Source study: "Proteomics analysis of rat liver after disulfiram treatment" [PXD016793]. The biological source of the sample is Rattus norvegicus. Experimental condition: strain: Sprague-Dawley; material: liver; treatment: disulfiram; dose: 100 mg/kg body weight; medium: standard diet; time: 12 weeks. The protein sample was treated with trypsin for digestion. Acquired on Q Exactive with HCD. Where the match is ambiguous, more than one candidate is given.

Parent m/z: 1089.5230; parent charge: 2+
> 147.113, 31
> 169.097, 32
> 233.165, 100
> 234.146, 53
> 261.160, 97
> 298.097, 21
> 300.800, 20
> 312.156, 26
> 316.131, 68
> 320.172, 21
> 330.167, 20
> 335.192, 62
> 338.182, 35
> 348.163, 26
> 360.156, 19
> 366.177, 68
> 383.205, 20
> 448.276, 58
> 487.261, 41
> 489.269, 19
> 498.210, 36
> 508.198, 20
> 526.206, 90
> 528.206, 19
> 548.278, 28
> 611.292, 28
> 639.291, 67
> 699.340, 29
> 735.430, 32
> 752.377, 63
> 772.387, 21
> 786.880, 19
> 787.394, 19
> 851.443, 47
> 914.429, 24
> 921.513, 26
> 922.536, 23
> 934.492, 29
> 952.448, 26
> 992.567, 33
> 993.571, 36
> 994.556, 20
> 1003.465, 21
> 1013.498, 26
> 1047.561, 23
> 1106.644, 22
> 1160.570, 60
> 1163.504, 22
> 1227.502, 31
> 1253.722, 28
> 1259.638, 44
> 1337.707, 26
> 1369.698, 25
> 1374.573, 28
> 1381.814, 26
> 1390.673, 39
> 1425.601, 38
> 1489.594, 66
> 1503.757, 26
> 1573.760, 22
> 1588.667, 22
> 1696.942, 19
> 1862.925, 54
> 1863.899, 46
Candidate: PAM(ox)PFDLMVFVTNPDGSPAR
Probability: 0.98
Modified residues: oxidation on M3
Intensity explained: 21%
Bond coverage: 10 of 19
Protein match: Complement C3 (C3, P01026)
Residues: 366-385
Protein's organism: Rattus norvegicus
Fragment assignments:
| m/z | ion |
|---|---|
| 316.131 | b3 |
| 752.377 | y14^2+ |
| 1160.570 | y11 |
| 1259.638 | y12 |
| 487.261 | y5 |
| 1390.673 | y13 |
| 169.097 | b2 |
| 699.340 | y7 |
| 1013.498 | y10 |
| 1503.757 | y14 |
| 914.429 | y9 |
| 360.156 | int(PFD) |